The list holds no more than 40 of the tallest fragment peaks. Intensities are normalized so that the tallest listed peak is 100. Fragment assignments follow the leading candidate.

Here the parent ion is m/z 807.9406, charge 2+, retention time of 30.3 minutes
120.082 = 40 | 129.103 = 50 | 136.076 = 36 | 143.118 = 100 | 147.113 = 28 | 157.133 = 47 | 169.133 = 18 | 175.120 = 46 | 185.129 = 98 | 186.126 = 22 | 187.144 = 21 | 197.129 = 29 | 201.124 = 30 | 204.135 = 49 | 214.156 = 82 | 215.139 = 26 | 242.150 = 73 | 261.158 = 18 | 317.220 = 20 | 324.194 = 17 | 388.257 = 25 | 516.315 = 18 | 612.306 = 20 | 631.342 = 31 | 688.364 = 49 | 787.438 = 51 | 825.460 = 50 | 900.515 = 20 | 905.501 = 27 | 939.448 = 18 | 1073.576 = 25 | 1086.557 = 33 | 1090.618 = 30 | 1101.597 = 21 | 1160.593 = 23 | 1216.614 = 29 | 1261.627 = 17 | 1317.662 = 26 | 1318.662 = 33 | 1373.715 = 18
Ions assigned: y1 = 147.113, y2 = 204.135, y3 = 317.220, y4 = 388.257, y5 = 516.315, y6 = 688.364, y7 = 787.438, y8 = 900.515, y10 = 1101.597, y11 = 1216.614, y12 = 1317.662, b2 = 185.129, y1-18 = 129.103, y2-18 = 186.126, a2 = 157.133, internal ALG = 242.150, y12 isotope = 1318.662
ID: IALTDNSIVD[+57.0215]QALGK (prob. 75%)
Precursor neutral mass: 1613.867 Da

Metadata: The material is from Arabidopsis thaliana. Recorded for this sample: strain: Col-0; extract: anti-FLAG immunoprecipitation of pupylated proteins. The enzyme used for digestion was trypsin. Fragmentation was carried out by HCD, with Orbitrap Fusion Lumos as the instrument.